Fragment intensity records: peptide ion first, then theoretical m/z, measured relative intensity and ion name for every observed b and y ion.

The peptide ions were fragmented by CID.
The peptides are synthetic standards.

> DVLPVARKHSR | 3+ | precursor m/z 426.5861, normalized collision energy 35
BEGIN PEAKS
175.119,0.02 "y_1"
200.109,0.01 "y_3++"
215.103,0.16 "b_2"
262.151,0.01 "y_2"
264.156,0.01 "y_4++"
328.187,0.05 "b_3"
342.207,0.01 "y_5++"
376.227,0.01 "b_7++"
377.725,0.01 "y_6++"
399.210,0.02 "y_3"
425.239,0.01 "b_4"
440.274,0.01 "b_8++"
475.786,1.00 "y_8++"
508.804,0.01 "b_9++"
524.308,0.01 "b_5"
527.305,0.01 "y_4"
532.328,0.41 "y_9++"
552.320,0.01 "b_10++"
581.862,0.01 "y_10++"
595.345,0.01 "b_6"
751.446,0.01 "b_7"
754.443,0.01 "y_6"
879.541,0.01 "b_8"
END PEAKS

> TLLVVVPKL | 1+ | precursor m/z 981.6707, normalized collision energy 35
BEGIN PEAKS
328.223,0.13 "b_3"
357.250,0.38 "y_3"
427.292,0.34 "b_4"
456.318,0.22 "y_4"
526.360,1.00 "b_5"
555.386,0.14 "y_5"
625.428,0.53 "b_6"
654.455,0.06 "y_6"
722.481,0.04 "b_7"
767.539,0.06 "y_7"
850.576,0.14 "b_8"
880.623,0.01 "y_8"
END PEAKS

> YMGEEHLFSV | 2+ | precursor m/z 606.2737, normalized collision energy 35
BEGIN PEAKS
205.118,0.18 "y_2"
295.111,0.19 "b_2"
352.133,0.06 "b_3"
352.187,0.06 "y_3"
366.190,0.01 "y_6++"
374.142,0.01 "b_6++"
430.684,0.01 "b_7++"
430.711,0.01 "y_7++"
459.222,0.01 "y_8++"
465.271,0.02 "y_4"
481.175,0.04 "b_4"
504.218,0.05 "b_8++"
524.742,0.11 "y_9++"
547.734,0.37 "b_9++"
610.218,0.01 "b_5"
731.372,0.09 "y_6"
747.277,0.05 "b_6"
860.361,0.16 "b_7"
860.415,0.16 "y_7"
917.436,1.00 "y_8"
1007.429,0.54 "b_8"
1048.477,0.05 "y_9"
1094.461,0.09 "b_9"
END PEAKS

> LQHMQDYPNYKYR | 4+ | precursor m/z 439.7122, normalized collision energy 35
BEGIN PEAKS
156.097,0.01 "y_3+++"
169.595,0.01 "y_2++"
175.119,0.03 "y_1"
210.452,0.01 "y_4+++"
233.642,0.04 "y_3++"
242.150,0.07 "b_2"
255.628,0.02 "b_4++"
280.817,0.01 "y_6+++"
315.174,0.05 "y_4++"
319.658,0.09 "b_5++"
335.171,0.02 "y_7+++"
338.182,0.16 "y_2"
372.195,0.03 "y_5++"
377.171,0.09 "b_6++"
379.209,0.29 "b_3"
416.200,0.07 "y_9+++"
420.722,1.00 "y_6++"
458.703,0.06 "b_7++"
459.880,0.23 "y_10+++"
466.277,0.09 "y_3"
502.253,0.72 "y_7++"
505.566,0.75 "y_11+++"
510.249,0.05 "b_4"
527.910,0.11 "b_12+++"
548.253,0.73 "y_12+++"
559.767,0.88 "y_8++"
564.251,0.07 "b_9++"
629.341,0.04 "y_4"
638.308,0.02 "b_5"
645.782,0.01 "b_10++"
689.316,0.17 "y_10++"
743.383,0.03 "y_5"
753.335,0.04 "b_6"
840.436,0.05 "y_6"
916.398,0.04 "b_7"
1003.500,0.01 "y_7"
END PEAKS

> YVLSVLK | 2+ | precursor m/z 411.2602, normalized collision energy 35
BEGIN PEAKS
147.113,0.01 "y_1"
260.197,0.01 "y_2"
263.139,0.38 "b_2"
280.194,0.01 "y_5++"
329.729,0.01 "y_6++"
359.265,0.01 "y_3"
376.223,0.03 "b_3"
446.297,0.07 "y_4"
463.255,0.01 "b_4"
559.381,1.00 "y_5"
562.324,0.01 "b_5"
658.450,0.04 "y_6"
675.408,0.01 "b_6"
END PEAKS

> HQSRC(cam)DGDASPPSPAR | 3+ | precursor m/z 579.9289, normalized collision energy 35
BEGIN PEAKS
175.119,0.01 "y_1"
215.624,0.01 "y_4++"
246.156,0.01 "y_2"
255.133,0.01 "b_4++"
264.150,0.04 "y_5++"
266.125,0.07 "b_2"
312.677,0.56 "y_6++"
335.148,0.01 "b_5++"
343.209,0.04 "y_3"
353.157,0.01 "b_3"
356.193,0.03 "y_7++"
391.711,0.01 "y_8++"
392.661,0.25 "b_6++"
421.172,0.02 "b_7++"
430.241,0.08 "y_4"
449.225,0.01 "y_9++"
477.736,0.01 "y_10++"
478.686,0.56 "b_8++"
509.258,0.04 "b_4"
514.204,0.32 "b_9++"
527.294,0.40 "y_5"
535.249,0.04 "y_11++"
557.720,1.00 "b_10++"
606.247,0.10 "b_11++"
615.264,0.01 "y_12++"
624.346,0.63 "y_6"
654.773,0.01 "b_12++"
669.289,0.01 "b_5"
693.315,0.03 "y_13++"
698.289,0.04 "b_13++"
711.378,0.18 "y_7"
736.831,0.58 "y_14++"
746.815,0.01 "b_14++"
782.334,0.33 "b_15++"
782.416,0.33 "y_8"
784.315,0.02 "b_6"
800.860,0.67 "y_15++"
841.337,0.02 "b_7"
897.442,0.01 "y_9"
954.464,0.11 "y_10"
956.364,0.04 "b_8"
1027.401,0.04 "b_9"
1069.491,0.01 "y_11"
1114.433,0.15 "b_10"
1211.486,0.01 "b_11"
1229.521,0.01 "y_12"
END PEAKS

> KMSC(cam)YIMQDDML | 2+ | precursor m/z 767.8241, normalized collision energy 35
BEGIN PEAKS
260.143,0.04 "b_2"
263.142,0.07 "y_2"
347.175,0.02 "b_3"
378.169,0.02 "y_3"
392.180,0.01 "b_6++"
493.196,0.10 "y_4"
507.205,0.12 "b_4"
521.730,0.05 "b_8++"
579.243,0.03 "b_9++"
621.255,0.52 "y_5"
636.757,0.75 "b_10++"
670.269,0.25 "b_5"
702.277,0.87 "b_11++"
752.295,0.84 "y_6"
783.353,1.00 "b_6"
865.379,0.13 "y_7"
914.393,0.56 "b_7"
1028.443,0.08 "y_8"
1042.452,0.39 "b_8"
1157.479,0.11 "b_9"
1188.473,0.04 "y_9"
1272.506,0.29 "b_10"
1275.505,0.13 "y_10"
1403.546,0.04 "b_11"
END PEAKS

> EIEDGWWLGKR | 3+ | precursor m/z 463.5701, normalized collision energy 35
BEGIN PEAKS
152.111,0.01 "y_2++"
175.119,0.06 "y_1"
180.621,0.03 "y_3++"
237.163,0.03 "y_4++"
243.134,0.05 "b_2"
303.214,0.01 "y_2"
330.203,0.24 "y_5++"
360.235,0.02 "y_3"
451.753,1.00 "y_7++"
473.319,0.02 "y_4"
487.203,0.03 "b_4"
509.267,0.62 "y_8++"
544.225,0.04 "b_5"
573.788,0.51 "y_9++"
630.330,0.03 "y_10++"
659.399,0.02 "y_5"
730.304,0.26 "b_6"
845.478,0.01 "y_6"
902.500,0.01 "y_7"
END PEAKS

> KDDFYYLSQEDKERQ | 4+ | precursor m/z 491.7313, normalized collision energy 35
BEGIN PEAKS
147.076,0.03 "y_1"
152.092,0.01 "y_2++"
180.082,0.01 "b_3++"
225.786,0.02 "y_5+++"
244.129,0.03 "b_2"
280.661,0.01 "y_4++"
303.178,0.01 "y_2"
335.148,0.07 "b_5++"
338.175,0.01 "y_5++"
340.497,0.04 "y_8+++"
359.156,0.02 "b_3"
378.191,0.20 "y_9+++"
402.696,0.05 "y_6++"
416.679,0.17 "b_6++"
432.546,0.37 "y_10+++"
466.725,0.08 "y_7++"
473.221,0.33 "b_7++"
506.225,0.21 "b_4"
510.241,0.51 "y_8++"
516.737,0.02 "b_8++"
535.923,0.01 "y_12+++"
554.583,0.01 "b_13+++"
560.315,0.03 "y_4"
566.783,1.00 "y_9++"
574.265,0.02 "y_13+++"
580.767,0.02 "b_9++"
606.616,0.11 "b_14+++"
612.608,0.10 "y_14+++"
645.288,0.03 "b_10++"
648.315,0.58 "y_10++"
669.288,0.36 "b_5"
675.342,0.01 "y_5"
729.847,0.01 "y_11++"
803.381,0.01 "y_12++"
804.385,0.01 "y_6"
831.370,0.01 "b_13++"
832.351,0.16 "b_6"
909.421,0.01 "b_14++"
918.408,0.01 "y_14++"
945.435,0.01 "b_7"
1032.467,0.01 "b_8"
END PEAKS